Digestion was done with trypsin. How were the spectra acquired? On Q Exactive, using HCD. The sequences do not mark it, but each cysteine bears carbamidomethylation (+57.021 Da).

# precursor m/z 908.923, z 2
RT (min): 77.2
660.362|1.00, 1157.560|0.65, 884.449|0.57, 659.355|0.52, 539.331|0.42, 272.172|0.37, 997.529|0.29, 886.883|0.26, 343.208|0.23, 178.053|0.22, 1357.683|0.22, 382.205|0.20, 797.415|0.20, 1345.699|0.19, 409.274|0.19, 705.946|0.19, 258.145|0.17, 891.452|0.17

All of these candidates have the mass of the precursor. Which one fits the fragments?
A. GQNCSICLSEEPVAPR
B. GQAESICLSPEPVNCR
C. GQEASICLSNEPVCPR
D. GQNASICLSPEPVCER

Option A, GQNCSICLSEEPVAPR.

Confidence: 99%
Marked peaks:
y2 272.172
y3 343.208
y5 539.331
y7 797.415
y8 884.449
y9 997.529
y10 1157.560
y12 1357.683